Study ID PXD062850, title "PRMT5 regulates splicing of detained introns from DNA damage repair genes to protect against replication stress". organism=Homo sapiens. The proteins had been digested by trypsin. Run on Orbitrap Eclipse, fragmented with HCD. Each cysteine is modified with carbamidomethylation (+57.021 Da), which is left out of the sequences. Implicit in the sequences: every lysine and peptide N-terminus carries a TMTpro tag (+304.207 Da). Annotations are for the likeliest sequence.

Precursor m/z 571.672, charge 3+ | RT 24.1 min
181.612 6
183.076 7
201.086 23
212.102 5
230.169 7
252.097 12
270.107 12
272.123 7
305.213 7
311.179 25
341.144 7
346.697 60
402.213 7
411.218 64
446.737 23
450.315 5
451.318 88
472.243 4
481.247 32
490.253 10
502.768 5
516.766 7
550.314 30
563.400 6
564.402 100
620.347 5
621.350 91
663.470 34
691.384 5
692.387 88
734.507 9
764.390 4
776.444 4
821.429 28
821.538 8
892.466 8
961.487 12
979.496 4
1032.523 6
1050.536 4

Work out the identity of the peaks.
m/z 451.318: y1+
m/z 564.402: y2+
m/z 663.470: y3+
m/z 734.507: y4+
m/z 821.538: y5+
m/z 550.314: b3+
m/z 621.350: b4+
m/z 692.387: b5+
m/z 821.429: b6+
m/z 892.466: b7+
m/z 979.496: b8+
m/z 1050.536: b9+
m/z 961.487: b8-H2O+
m/z 1032.523: b9-H2O+
m/z 183.076: AE-H2O internal
m/z 201.086: AE internal
m/z 272.123: AAE internal
m/z 305.213: cleaved tag

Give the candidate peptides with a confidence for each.
SSAAAEASAVLK [99%]

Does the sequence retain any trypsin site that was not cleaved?
No missed cleavages.